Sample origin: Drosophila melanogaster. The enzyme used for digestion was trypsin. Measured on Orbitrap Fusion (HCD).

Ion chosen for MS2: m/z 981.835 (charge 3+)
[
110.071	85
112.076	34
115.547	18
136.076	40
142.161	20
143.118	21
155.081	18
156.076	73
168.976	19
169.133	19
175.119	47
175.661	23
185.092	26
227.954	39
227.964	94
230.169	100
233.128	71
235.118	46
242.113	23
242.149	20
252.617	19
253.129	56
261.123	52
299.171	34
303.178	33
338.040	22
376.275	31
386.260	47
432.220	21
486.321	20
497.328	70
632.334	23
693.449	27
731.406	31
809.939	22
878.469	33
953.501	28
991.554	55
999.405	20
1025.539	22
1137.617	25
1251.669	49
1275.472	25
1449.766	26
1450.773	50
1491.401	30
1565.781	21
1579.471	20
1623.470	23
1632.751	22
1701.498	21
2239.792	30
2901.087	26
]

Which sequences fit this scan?
[Acetyl]-PK[TMT6plex]PVANQEDEDPTPYLFVSLEQR
Reliability: firm

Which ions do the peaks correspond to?
112.076 -> a1 | 136.076 -> imm Y | 175.119 -> y1 | 230.169 -> intact tag | 303.178 -> y2 | 432.220 -> y3 | 497.328 -> b2 | 632.334 -> y5 | 693.449 -> b4 | 731.406 -> y6 | 878.469 -> y7 | 991.554 -> y8 | 1251.669 -> y10 | 1449.766 -> y12